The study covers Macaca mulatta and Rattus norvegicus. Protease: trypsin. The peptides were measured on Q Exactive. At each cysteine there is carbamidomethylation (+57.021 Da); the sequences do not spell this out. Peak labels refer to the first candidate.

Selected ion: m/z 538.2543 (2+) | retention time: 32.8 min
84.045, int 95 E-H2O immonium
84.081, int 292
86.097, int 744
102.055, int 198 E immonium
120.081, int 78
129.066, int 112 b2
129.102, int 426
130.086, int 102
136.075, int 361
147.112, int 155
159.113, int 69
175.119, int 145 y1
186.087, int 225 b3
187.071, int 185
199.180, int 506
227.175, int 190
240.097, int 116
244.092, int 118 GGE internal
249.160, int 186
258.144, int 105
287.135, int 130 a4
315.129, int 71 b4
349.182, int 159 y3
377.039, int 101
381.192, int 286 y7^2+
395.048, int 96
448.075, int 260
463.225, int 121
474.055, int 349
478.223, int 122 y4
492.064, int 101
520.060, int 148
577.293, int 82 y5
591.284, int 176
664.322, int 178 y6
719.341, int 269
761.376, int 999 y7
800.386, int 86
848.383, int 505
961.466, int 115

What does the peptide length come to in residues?
A total of 11 residues.

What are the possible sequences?
  AGGEPSVESSR: 99%

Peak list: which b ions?
b2, b3 and b4.

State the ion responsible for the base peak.
m/z 761.376 is due to y7, that is, the last 7 residues (PSVESSR), charge 1+.

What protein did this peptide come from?
Dihydropyrimidinase-related protein 2 (DPYSL2, A0A1D5Q0K5, Macaca mulatta), residues 89 to 99.

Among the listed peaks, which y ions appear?
y1, y3, y4, y5, y6 and y7.